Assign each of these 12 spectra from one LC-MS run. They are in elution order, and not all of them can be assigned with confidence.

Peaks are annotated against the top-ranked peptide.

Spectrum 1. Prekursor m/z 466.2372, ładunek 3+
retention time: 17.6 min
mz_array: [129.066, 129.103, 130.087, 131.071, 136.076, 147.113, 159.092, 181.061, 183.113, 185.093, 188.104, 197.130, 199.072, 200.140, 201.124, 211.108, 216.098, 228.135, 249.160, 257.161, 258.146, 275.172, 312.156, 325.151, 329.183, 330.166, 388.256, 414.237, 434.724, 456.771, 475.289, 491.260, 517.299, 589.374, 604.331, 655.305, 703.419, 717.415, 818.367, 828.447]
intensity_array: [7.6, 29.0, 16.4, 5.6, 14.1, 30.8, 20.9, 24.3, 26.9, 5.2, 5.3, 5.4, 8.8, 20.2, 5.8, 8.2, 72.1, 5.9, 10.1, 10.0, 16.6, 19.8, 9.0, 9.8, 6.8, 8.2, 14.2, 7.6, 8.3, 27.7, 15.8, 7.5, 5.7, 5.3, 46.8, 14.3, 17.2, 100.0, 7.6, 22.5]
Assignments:
147.113  y1
388.256  y3
491.260  y8^2
129.103  y1-H2O
130.087  y1-NH3
159.092  imm W
What it could be:
1) QTWAQQEHQLK (moderate)
2) QTWAQQEHLQK (very low)

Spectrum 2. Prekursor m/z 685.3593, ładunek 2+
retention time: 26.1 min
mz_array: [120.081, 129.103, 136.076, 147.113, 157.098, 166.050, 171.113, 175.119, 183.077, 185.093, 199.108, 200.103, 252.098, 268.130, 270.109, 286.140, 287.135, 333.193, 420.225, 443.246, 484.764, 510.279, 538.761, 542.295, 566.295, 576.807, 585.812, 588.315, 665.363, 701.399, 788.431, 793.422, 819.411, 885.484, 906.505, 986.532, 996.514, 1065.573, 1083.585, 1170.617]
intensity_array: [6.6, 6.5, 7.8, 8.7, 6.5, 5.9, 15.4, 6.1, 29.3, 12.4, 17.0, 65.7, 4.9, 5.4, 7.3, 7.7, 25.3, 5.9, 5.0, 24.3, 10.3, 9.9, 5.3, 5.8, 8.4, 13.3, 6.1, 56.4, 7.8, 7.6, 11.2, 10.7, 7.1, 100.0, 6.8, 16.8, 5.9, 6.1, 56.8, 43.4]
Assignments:
147.113  y1
333.193  y2
420.225  y3
588.315  y5
701.399  y6
788.431  y7
885.484  y8
443.246  y8^2
986.532  y9
1083.585  y10
542.295  y10^2
1170.617  y11
585.812  y11^2
200.103  b2
287.135  b3
129.103  y1-H2O
484.764  y9-H2O^2
1065.573  y10-H2O
576.807  y11-H2O^2
183.077  b2-NH3
270.109  b3-NH3
157.098  int SP-CO
171.113  int PT-CO
185.093  int SP
199.108  int PT
268.130  int SPT-H2O
286.140  int SPT
What it could be:
1) AQSPTPSLPASWK (very high)
Modifications: none; Theoretical neutral mass: 1368.7038 Da

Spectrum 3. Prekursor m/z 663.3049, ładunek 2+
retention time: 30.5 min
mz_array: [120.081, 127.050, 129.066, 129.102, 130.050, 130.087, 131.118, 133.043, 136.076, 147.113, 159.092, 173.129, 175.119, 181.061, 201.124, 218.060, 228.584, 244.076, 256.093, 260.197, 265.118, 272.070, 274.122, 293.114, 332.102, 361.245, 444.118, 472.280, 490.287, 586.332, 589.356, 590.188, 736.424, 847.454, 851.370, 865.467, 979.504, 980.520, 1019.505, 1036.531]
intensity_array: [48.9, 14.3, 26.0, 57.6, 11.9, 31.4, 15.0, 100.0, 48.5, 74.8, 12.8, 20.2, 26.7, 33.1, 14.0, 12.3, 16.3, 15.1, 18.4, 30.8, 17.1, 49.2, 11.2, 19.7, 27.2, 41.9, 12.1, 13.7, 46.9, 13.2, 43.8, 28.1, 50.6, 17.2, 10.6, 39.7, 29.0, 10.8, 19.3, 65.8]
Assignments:
147.113  y1
260.197  y2
361.245  y3
490.287  y4
589.356  y5
736.424  y6
865.467  y7
979.504  y8
1036.531  y9
130.050  b1
590.188  b5
129.102  y1-H2O
130.087  y1-NH3
472.280  y4-H2O
847.454  y7-H2O
1019.505  y9-NH3
272.070  b2-H2O
444.118  b4-NH3
218.060  int C(cam)G
332.102  int C(cam)GN
120.081  imm F
133.043  imm C(cam)
What it could be:
1) (ac)-SC(cam)GNEFVETLK (very high)
Modifications: acetylation on the N-terminus and carbamidomethylation on C2; Theoretical neutral mass: 1324.5969 Da

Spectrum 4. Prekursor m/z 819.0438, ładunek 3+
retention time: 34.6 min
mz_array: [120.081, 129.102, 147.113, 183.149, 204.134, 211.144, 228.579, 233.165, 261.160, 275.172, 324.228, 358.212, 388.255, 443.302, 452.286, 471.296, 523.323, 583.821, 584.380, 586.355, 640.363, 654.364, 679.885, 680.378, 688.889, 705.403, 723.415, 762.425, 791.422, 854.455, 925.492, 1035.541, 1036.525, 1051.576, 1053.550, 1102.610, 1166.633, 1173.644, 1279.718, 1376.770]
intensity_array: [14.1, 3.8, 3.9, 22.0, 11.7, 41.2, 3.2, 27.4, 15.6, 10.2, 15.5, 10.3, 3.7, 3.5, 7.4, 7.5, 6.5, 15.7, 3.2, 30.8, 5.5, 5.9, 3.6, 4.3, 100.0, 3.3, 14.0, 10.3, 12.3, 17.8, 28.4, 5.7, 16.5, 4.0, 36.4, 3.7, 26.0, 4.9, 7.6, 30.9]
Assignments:
120.081  imm F
What it could be:
1) NTEDSYSLAPWQQQQIEDFR (low)
2) TTDPSQSAQNSSNTVANGFLMER (very low)
Looks chimeric with: LFPLIQAMHPTLAGK, 2+, precursor 818.97. Ions: y1 147.113, y2 204.134, b2 261.160, y3 275.172, b3 358.212, y4 388.255, b4 471.296, b5 584.380, y6 586.355, y7 723.415, y8 854.455, y9 925.492, b9 1051.576, y10 1053.550, y11 1166.633, y12 1279.718, y13 1376.770

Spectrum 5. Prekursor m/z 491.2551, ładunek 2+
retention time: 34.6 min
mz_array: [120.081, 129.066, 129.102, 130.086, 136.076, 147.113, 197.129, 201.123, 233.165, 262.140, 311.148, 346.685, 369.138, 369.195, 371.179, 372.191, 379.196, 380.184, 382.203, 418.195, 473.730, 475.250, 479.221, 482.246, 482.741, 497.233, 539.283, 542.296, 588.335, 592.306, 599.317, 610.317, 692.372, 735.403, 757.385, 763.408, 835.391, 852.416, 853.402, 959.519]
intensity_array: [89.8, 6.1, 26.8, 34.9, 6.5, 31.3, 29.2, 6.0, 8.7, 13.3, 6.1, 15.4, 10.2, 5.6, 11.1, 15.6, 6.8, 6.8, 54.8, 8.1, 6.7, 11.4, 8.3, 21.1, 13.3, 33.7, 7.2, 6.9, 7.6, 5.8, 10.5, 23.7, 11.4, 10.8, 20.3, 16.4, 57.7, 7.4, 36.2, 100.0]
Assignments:
147.113  y1
853.402  y6
835.391  b6
418.195  b6^2
129.102  y1-H2O
130.086  y1-NH3
379.196  a3
482.246  precursor-H2O^2
482.741  precursor-NH3^2
136.076  imm Y
What it could be:
1) KDYELWK (very low)

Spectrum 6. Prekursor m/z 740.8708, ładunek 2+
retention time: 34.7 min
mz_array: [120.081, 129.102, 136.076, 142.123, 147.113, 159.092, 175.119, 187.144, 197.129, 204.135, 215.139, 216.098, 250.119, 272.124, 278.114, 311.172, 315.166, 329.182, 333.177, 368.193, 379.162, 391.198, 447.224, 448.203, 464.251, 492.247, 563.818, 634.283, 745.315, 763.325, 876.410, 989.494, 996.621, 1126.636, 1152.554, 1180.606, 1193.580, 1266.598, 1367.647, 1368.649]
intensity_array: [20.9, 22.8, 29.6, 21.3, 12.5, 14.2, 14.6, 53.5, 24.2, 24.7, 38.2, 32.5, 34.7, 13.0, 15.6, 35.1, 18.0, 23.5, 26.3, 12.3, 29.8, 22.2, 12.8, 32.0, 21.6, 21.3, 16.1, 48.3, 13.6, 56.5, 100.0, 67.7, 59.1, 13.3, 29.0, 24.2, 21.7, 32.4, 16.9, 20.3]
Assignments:
147.113  y1
204.135  y2
333.177  y3
448.203  y4
634.283  y5
763.325  y6
876.410  y7
989.494  y8
1152.554  y9
1266.598  y10
1367.647  y11
215.139  b2
329.182  b3
492.247  b4
129.102  y1-H2O
315.166  y3-H2O
745.315  y6-H2O
197.129  b2-H2O
311.172  b3-H2O
187.144  a2
464.251  a4
216.098  int TN
250.119  int NY-CO
278.114  int NY
379.162  int TNY
391.198  int NYL
136.076  imm Y
159.092  imm W
1368.649  y11 isotope
What it could be:
1) ITNYLLEWDEGK (very high)
Modifications: none; Theoretical neutral mass: 1479.7246 Da

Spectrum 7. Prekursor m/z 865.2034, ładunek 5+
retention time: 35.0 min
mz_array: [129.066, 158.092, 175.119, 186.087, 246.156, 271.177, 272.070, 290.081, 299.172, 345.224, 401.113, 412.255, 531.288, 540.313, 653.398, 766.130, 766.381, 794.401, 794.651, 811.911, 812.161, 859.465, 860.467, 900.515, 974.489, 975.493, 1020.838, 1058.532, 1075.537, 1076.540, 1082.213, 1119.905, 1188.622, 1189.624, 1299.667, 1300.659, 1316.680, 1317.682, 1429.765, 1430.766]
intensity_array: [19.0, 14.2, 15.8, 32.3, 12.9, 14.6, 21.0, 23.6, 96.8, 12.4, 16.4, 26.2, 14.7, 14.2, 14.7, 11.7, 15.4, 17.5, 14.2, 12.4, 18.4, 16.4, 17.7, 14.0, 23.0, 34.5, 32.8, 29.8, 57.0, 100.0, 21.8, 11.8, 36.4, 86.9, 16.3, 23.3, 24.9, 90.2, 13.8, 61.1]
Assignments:
175.119  y1
900.515  y8
1020.838  y28^3
1058.532  y29^3
1082.213  y30^3
1119.905  y31^3
290.081  b2
158.092  y1-NH3
271.177  y2-NH3
272.070  b2-H2O
401.113  b3-H2O
What it could be:
1) EC(cam)EQEC(cam)ELAITDLESGREDEAGLHQSQAVHGLELEALR (low)

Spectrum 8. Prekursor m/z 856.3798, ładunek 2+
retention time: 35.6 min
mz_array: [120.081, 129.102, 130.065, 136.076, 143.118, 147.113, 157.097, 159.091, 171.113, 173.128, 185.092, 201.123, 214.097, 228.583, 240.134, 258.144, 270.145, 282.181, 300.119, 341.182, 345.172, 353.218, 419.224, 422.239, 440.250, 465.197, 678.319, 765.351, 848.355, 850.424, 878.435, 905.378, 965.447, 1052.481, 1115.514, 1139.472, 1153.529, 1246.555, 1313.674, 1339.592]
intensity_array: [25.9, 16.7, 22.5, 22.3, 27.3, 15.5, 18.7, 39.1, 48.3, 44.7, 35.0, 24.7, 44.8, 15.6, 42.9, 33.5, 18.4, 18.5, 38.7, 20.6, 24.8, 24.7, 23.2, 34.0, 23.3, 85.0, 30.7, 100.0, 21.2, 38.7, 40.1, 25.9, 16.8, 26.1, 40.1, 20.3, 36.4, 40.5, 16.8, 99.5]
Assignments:
850.424  y7
965.447  y8
1052.481  y9
1153.529  y10
1339.592  y12
345.172  a2
120.081  imm F
159.091  imm W
What it could be:
1) WWGETSDGTLFC(cam)PR (high)
Modifications: carbamidomethylation on C12; Theoretical neutral mass: 1710.7460 Da

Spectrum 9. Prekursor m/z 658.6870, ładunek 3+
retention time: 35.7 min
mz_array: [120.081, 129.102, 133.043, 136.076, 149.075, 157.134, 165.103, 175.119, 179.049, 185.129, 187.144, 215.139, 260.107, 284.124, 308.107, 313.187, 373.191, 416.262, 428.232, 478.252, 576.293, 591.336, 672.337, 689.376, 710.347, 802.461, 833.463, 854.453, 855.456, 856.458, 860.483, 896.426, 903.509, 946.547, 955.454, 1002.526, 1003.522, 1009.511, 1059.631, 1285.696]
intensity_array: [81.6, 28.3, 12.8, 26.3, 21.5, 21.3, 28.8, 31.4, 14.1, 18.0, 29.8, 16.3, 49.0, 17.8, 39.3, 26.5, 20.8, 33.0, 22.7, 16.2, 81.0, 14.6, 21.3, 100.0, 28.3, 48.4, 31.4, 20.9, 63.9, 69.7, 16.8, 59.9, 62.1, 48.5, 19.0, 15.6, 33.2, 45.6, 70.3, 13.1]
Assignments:
175.119  y1
416.262  y4
576.293  y5
689.376  y6
802.461  y7
903.509  y8
672.337  b6-NH3
955.454  b9-NH3
284.124  int PGE
120.081  imm F
133.043  imm C(cam)
What it could be:
1) QGLDKFPGEVTLLC(cam)GIAR (high)
Modifications: carbamidomethylation on C14; Theoretical neutral mass: 1973.0404 Da

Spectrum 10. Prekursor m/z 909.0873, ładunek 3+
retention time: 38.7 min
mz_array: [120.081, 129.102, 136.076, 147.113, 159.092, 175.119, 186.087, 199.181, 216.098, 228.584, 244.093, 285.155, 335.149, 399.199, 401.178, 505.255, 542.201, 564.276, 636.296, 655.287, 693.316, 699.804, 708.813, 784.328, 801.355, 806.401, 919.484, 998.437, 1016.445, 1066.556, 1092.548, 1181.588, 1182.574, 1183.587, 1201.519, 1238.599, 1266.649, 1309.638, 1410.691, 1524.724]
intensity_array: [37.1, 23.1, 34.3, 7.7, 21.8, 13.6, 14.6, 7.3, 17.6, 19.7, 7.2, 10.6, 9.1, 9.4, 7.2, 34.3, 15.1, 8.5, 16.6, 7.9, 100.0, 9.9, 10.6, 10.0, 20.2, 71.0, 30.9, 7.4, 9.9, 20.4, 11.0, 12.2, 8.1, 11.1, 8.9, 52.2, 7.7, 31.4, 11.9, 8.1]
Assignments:
175.119  y1
335.149  y2
505.255  y4
636.296  y5
693.316  y6
806.401  y7
919.484  y8
1066.556  y9
1181.588  y10
1238.599  y11
1309.638  y12
1410.691  y13
1524.724  y14
186.087  b2
285.155  b3
399.199  b4
801.355  b7
1016.445  b9
1201.519  b11
542.201  b5-NH3
655.287  b6-NH3
784.328  b7-NH3
998.437  b9-H2O
216.098  int SQ
244.093  int AGD
401.178  int SQGQ
120.081  imm F
What it could be:
1) QGVNC(cam)LESQGQNTAGDFLLGMGIC(cam)R (very high)
Modifications: carbamidomethylation on C5 and carbamidomethylation on C24; Theoretical neutral mass: 2724.2418 Da

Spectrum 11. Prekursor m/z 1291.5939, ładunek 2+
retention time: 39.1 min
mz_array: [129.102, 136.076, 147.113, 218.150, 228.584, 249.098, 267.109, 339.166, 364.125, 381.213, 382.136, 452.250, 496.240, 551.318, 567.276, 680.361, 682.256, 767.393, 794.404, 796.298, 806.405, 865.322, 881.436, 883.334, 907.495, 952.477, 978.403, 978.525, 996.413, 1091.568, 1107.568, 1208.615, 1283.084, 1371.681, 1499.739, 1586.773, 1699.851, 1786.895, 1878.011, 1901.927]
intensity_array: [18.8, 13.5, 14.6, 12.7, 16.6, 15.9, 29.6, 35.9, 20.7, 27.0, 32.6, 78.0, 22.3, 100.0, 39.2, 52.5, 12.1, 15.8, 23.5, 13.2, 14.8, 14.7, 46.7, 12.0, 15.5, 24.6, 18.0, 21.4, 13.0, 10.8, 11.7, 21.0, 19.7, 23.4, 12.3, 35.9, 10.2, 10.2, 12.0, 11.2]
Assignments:
147.113  y1
218.150  y2
381.213  y3
496.240  y4
567.276  y5
680.361  y6
794.404  y7
907.495  y8
978.525  y9
1107.568  y10
1208.615  y11
1371.681  y12
1499.739  y13
1586.773  y14
1699.851  y15
1786.895  y16
267.109  b2
382.136  b3
682.256  b5
796.298  b6
883.334  b7
996.413  b8
129.102  y1-H2O
249.098  b2-H2O
364.125  b3-H2O
865.322  b7-H2O
978.403  b8-H2O
1283.084  precursor-NH3^2
136.076  imm Y
What it could be:
1) EHDWNNSISQYTEALNIADYAK (very high)
Modifications: none; Theoretical neutral mass: 2581.1721 Da

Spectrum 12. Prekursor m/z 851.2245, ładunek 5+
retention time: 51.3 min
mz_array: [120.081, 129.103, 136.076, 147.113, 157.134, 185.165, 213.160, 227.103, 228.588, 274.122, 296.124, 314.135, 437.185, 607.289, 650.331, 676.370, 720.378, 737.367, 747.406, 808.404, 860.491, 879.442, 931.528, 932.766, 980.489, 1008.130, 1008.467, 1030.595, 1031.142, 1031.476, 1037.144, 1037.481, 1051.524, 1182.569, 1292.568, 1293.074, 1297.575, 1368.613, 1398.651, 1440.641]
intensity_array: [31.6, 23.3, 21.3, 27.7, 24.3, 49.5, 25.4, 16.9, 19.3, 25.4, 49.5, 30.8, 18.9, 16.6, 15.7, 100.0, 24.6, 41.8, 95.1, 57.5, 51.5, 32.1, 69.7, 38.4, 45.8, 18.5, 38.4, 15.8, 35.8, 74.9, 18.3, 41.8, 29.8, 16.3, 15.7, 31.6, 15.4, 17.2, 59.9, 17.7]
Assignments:
147.113  y1
676.370  y6
747.406  y7
860.491  y8
931.528  y9
1030.595  y10
213.160  b2
1398.651  b24^2
932.766  b24^3
1008.130  b26^3
1037.144  b27^3
129.103  y1-H2O
185.165  a2
227.103  int EP
296.124  int PES-H2O
314.135  int PES
120.081  imm F
1008.467  b26^3 isotope
1037.481  b27^3 isotope
What it could be:
1) LVSAQFPIDHFTHIFIDEAGHC(cam)MEPESLVAIAGLMEVK (high)
Modifications: carbamidomethylation on C22; Theoretical neutral mass: 4251.0843 Da
Looks chimeric with: LC(cam)YVALDFEQEMATAASSSSLEK, 3+, precursor 850.73. Ions: b2 274.122, b3 437.185, b5 607.289, y6 650.331, b6 720.378, y7 737.367, y8 808.404, y9 879.442, y10 980.489, y11 1051.524, y12 1182.569, b11 1368.613

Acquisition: Taxonomy: Homo sapiens. The study characterises the protein content of stress granules in a neural human cell model carrying wild-type FUS or the ALS-linked FUS P525L mutant. Stress granules induced by arsenite were immunoprecipitated through GFP-tagged G3BP1, with beads-only controls, in triplicate. Arsenite-induced stress granules enriched by mild lysis and differential centrifugation, immunoprecipitated via GFP-G3BP1 on magnetic beads; on-bead reduction, alkylation, digestion, desalting; LC-MS/MS on Orbitrap Exploris 480, positive ESI. Conditions of this sample: material: stress granule immunoprecipitate; genotype: FUS P525L; treatment: anti-GFP pull-down (GFP-G3BP1); stress: sodium arsenite 0.5 mM. Digestion of the proteins employed trypsin. Acquisition details: instrument Orbitrap Exploris 480, fragmentation HCD.